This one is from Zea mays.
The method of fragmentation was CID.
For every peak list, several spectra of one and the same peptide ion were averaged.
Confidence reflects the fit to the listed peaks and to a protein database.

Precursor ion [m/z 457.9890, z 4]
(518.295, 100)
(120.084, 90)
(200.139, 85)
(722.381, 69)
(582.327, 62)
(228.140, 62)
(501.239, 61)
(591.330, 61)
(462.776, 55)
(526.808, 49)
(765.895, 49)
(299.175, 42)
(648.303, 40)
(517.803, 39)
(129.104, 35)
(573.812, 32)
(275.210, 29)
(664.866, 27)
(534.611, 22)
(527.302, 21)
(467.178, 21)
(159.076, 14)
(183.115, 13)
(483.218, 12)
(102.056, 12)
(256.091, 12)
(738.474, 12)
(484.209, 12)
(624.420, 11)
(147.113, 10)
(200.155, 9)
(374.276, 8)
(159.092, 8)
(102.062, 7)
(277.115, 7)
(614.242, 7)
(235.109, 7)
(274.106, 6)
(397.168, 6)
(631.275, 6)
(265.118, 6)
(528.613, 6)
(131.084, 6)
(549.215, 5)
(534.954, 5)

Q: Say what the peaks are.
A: 147.113 y1; 275.210 y2; 374.276 y3; 624.420 y5; 738.474 y6; 462.776 y7++; 526.808 y8++; 591.330 y9++; 664.866 y10++; 722.381 y11++; 765.895 y12++; 534.611 y13+++; 228.140 b2; 299.175 b3; 501.239 b5; 648.303 b6; 129.104 y1-H2O; 518.295 y8-NH3++; 582.327 y9-H2O++; 483.218 b5-H2O; 484.209 b5-NH3; 631.275 b6-NH3; 200.139 a2; 131.084 int AS-CO; 159.076 int AS; 256.091 int ASD-H2O; 274.106 int ASD; 102.056 imm E; 120.084 imm F; 159.092 imm W; 527.302 y8++ isotope; 534.954 y13+++ isotope

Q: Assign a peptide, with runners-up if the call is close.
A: NIASDFEQWNHLVKK (prob. 0.99)

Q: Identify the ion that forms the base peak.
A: What appears at m/z 518.295 is y8-NH3++, namely the last 8 residues (QWNHLVKK), charge 2+ after loss of ammonia.

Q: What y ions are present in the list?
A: y1, y2, y3, y5, y6, y7, y8, y9, y10, y11, y12 and y13.

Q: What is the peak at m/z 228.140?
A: m/z 228.140 corresponds to b2, i.e. the first 2 residues (NI), charge 1+.

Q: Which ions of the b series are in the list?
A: b2, b3, b5 and b6.